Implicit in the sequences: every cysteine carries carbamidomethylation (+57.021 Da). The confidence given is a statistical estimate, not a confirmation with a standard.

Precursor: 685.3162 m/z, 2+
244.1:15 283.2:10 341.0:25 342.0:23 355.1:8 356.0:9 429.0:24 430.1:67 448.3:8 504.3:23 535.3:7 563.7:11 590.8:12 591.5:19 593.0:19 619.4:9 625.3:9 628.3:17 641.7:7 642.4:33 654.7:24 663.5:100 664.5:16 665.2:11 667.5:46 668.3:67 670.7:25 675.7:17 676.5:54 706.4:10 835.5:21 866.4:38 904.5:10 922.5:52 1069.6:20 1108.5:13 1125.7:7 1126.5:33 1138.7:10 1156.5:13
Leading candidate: [+43.0058]-AVSFSEDSPYPK
Estimated probability: 90%
Other candidates: nothing close
Modified residues: carbamylation on the N-terminus
Matched intensity: 39%
Bonds covered: 9 of 11
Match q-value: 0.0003
From protein: Acetoin:2,6-dichlorophenolindophenol oxidoreductase subunit alpha (acoA, O31404)
Protein positions: 305-316
Protein's organism: Bacillus subtilis
Assigned peaks: 244.1 y2, 504.3 y4, 591.5 y5, 706.4 y6, 835.5 y7, 922.5 y8, 1069.6 y9, 1156.5 y10, 628.3 y11^2, 448.3 b4, 535.3 b5, 866.4 b8, 1126.5 b10, 904.5 y8-18, 1138.7 y10-18, 283.2 b3-18, 1108.5 b10-18, 676.5 precursor-18^2

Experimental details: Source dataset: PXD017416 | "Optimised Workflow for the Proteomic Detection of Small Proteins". This one is from Bacillus subtilis subsp. subtilis str. 168. Sample conditions: strain: 168 trp+; material: cells; extract: Lys-C digest; method: LTQ Orbitrap Elite, CID. Fragmentation mode: CID. MS2 resolution: low (0.5 m/z tolerance).